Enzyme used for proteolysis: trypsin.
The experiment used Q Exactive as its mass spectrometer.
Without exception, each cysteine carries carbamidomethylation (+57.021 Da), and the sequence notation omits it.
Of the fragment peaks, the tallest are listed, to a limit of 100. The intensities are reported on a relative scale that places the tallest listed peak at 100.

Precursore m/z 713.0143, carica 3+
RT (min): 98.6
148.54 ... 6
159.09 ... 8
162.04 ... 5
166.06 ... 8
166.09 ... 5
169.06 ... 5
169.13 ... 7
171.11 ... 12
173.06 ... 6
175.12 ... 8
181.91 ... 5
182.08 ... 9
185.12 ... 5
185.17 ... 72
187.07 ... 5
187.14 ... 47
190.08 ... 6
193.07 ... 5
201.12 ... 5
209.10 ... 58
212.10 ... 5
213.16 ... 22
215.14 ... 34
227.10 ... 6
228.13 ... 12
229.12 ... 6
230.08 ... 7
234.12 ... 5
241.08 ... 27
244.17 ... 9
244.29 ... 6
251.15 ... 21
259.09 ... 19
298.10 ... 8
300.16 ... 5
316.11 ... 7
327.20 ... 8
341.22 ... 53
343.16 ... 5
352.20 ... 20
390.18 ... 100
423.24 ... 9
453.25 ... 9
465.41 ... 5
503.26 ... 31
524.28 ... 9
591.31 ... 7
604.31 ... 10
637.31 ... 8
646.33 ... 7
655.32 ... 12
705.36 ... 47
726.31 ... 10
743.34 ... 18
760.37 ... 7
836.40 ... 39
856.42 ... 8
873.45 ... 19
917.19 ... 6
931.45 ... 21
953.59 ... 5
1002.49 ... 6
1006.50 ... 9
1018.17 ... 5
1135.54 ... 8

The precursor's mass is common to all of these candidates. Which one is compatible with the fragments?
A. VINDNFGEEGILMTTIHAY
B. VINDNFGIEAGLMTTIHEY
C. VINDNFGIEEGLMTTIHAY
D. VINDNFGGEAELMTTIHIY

The answer is C. The matched b and y ions number 9 for A, 7 for B, 13 for C and 4 for D.

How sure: near certain, 99%
Assigned peaks: 182.08 [y1+] | 390.18 [y3+] | 503.26 [y4+] | 604.31 [y5+] | 705.36 [y6+] | 836.40 [y7+] | 1006.50 [y9+] | 1135.54 [y10+] | 213.16 [b2+] | 327.20 [b3+] | 760.37 [b7+] | 873.45 [b8+] | 1002.49 [b9+] | 743.34 [b7-NH3+] | 856.42 [b8-NH3+] | 185.17 [a2+] | 169.06 [int EG-H2O] | 171.11 [int GI] | 187.07 [int EG] | 187.14 [int TI-CO] | 209.10 [int HA] | 215.14 [int TI] | 228.13 [int IN] | 230.08 [int ND] | 241.08 [int EE-H2O] | 251.15 [int IH] | 259.09 [int EE] | 298.10 [int EEG-H2O] | 300.16 [int GIE] | 316.11 [int EEG] | 343.16 [int IND] | 352.20 [int TIH] | 423.24 [int TIHA] | 453.25 [int TTIH]